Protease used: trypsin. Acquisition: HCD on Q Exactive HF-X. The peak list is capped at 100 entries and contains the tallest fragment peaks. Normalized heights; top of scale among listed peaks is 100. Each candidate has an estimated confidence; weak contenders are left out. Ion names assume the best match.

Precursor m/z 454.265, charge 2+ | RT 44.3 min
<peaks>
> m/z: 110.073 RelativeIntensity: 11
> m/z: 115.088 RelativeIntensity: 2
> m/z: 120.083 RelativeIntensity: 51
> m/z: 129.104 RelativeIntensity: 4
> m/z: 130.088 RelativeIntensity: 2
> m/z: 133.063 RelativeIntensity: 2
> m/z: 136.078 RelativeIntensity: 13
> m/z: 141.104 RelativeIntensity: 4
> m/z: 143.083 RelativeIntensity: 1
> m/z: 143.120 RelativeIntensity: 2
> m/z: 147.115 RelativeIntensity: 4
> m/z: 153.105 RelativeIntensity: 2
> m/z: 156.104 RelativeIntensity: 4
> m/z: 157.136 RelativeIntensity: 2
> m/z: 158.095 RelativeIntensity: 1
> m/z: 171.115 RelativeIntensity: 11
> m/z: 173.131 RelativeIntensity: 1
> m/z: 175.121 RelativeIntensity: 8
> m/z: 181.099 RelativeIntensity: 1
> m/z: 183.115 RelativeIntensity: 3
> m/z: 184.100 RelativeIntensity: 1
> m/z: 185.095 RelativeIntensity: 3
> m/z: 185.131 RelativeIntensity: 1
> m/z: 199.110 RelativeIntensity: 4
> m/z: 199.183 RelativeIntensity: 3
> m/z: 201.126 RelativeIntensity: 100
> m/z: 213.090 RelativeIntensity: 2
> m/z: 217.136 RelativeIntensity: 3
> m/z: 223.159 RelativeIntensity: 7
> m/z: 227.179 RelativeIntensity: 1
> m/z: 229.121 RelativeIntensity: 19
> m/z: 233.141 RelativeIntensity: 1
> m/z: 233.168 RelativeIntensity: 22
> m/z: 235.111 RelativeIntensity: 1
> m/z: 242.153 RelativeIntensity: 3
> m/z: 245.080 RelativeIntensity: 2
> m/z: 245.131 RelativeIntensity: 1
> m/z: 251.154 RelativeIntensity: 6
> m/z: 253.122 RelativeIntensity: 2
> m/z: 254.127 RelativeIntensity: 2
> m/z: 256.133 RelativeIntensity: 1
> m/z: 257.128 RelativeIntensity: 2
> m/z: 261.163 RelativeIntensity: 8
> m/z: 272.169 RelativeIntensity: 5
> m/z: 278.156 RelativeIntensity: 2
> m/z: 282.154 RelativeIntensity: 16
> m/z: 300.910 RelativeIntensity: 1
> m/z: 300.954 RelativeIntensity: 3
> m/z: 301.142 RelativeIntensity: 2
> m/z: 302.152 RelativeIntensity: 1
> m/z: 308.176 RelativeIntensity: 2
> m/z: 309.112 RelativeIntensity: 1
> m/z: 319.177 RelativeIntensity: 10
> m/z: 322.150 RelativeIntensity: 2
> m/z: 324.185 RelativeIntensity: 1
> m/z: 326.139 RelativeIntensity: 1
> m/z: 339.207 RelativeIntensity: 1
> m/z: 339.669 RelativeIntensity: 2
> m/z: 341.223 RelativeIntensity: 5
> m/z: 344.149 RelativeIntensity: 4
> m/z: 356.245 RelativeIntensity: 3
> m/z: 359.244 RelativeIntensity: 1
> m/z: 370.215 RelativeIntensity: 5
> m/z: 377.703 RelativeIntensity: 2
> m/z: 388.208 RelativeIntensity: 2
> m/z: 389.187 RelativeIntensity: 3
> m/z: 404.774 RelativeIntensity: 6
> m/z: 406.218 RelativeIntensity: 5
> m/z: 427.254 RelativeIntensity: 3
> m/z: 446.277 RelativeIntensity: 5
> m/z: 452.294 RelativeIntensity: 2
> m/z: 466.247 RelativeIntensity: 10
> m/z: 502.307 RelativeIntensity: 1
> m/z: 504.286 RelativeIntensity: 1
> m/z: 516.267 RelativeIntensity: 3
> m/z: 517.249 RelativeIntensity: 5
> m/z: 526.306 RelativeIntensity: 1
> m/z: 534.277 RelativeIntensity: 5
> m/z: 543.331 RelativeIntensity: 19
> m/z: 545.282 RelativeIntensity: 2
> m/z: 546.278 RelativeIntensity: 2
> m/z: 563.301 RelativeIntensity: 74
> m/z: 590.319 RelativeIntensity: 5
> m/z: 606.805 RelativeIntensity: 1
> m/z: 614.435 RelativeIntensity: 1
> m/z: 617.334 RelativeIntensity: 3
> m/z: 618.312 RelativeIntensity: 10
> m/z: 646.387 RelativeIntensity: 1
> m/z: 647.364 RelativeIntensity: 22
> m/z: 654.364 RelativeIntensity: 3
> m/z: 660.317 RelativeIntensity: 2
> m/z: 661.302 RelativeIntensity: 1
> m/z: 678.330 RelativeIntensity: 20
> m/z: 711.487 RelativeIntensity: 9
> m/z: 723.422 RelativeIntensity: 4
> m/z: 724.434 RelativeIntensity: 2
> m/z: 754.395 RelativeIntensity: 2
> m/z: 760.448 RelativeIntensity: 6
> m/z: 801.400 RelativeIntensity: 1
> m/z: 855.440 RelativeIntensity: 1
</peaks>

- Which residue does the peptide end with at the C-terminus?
  It is lysine (K).

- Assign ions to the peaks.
  147.115  y1 +K
278.156  y2 +M
406.218  y3 +Q
534.277  y4 +Q
647.364  y5 +I
324.185  y5^2+
760.448  y6 +L
261.163  b2 +FL
502.307  b4 +IQ
129.104  y1-H2O
130.088  y1-NH3
388.208  y3-H2O
389.187  y3-NH3
516.267  y4-H2O
517.249  y4-NH3
233.168  a2
370.215  internal IQQ
120.083  imm F

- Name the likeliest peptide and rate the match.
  {"FLIQQMK": "near certain"}

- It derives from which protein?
  ABC transporter ATP-binding protein/permease (MX635_11705, A0AAW8RHD1, Carnobacterium divergens), residues 3 to 9.

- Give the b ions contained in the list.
  b2 and b4.